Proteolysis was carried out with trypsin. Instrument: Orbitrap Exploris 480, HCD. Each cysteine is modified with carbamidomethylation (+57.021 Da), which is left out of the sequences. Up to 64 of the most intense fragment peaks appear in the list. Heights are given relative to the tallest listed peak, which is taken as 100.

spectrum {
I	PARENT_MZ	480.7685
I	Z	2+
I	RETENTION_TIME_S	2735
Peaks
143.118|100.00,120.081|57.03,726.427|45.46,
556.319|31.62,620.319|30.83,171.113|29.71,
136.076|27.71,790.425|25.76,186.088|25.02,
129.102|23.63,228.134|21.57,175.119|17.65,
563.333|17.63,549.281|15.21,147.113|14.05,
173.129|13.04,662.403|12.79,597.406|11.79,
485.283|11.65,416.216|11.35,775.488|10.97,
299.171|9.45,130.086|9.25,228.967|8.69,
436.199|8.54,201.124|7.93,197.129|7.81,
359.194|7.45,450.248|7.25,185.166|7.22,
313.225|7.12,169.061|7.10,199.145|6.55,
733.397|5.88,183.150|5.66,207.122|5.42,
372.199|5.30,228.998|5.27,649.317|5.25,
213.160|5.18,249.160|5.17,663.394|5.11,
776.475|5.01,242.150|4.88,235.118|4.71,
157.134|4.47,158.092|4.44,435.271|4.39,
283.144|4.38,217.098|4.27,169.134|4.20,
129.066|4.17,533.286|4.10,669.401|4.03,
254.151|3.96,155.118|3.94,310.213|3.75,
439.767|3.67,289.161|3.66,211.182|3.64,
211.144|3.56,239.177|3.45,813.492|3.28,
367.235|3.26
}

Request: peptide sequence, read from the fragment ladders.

Precursor m/z 480.7685 at 2+ works out to 959.522 Da neutral mass.

Series: y; read from: C-terminus; start: water plus a proton (19.018):
y1 175.119: +156.101 = R
y2 289.161: +114.042 = N
y3 436.199: +147.038 = M(+15.99)
y4 549.281: +113.082 = L/I
y5 620.319: +71.038 = A
y6 733.397: +113.078 = L/I
y7 790.425: +57.028 = G
MH+ - last y ion: 170.10 = a gap, perhaps A + V, or G + L/I

b-ion series, N-terminus onward, starting at 1.007 (a proton):
b2 171.113: +170.106 = a gap, perhaps A + V, or G + L/I
b3 228.134: +57.021 = G

Reading, N- to C-terminus: (170.106 Da)GLALM[Oxidation]NR (unresolved stretches are given as masses). Read L as L or I.

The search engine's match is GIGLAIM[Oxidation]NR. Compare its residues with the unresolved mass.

170.106: GI, 170.106 by calculation
The peptide's calculated mass is 959.522 Da.

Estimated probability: 0.99
Peak identities: a2 (143.118); y1-NH3 (158.092); b2 (171.113); y1 (175.119); b3 (228.134); int GLA (242.150); y2 (289.161); y3-CH4SO (372.199); y3 (436.199); y4-CH4SO (485.283); y4 (549.281); y5-CH4SO (556.319); y5 (620.319); y6-CH4SO (669.401); y7-CH4SO (726.427); y6 (733.397); y7 (790.425)
Likely co-fragmented peptide: GQLVLFAGR (2+), giving b2 (186.088); b3 (299.171); y4 (450.248); y5 (563.333); y6 (662.403); y7 (775.488)